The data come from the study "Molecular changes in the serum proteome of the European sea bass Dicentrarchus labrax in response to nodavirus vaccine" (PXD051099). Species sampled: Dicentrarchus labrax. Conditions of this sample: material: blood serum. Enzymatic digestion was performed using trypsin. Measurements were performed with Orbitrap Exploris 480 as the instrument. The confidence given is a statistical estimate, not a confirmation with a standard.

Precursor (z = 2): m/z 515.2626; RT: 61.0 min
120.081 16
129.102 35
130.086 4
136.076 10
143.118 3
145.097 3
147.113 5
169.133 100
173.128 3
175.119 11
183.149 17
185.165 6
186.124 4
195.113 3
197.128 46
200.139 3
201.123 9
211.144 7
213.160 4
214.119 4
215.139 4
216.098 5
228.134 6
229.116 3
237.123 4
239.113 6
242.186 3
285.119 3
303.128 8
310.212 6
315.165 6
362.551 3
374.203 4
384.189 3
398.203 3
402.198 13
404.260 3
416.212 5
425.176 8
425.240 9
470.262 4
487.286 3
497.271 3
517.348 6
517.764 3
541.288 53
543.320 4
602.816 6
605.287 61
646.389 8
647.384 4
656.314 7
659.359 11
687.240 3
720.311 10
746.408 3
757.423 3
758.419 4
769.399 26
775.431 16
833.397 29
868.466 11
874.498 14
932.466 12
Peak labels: y1 (175.119), y4 (605.287), y5 (720.311), y6 (833.397), y7 (932.466), b2 (197.128), b3 (310.212), b4 (425.240), y4-CH4SO (541.288), y5-CH4SO (656.314), y6-CH4SO (769.399), y7-CH4SO (868.466), a2 (169.133), VL-CO internal (185.165), VL internal (213.160)
Peptide: PVLDPM(ox)WR [leaning, 75%] / PVLDPMW(ox)R [doubtful, 20%]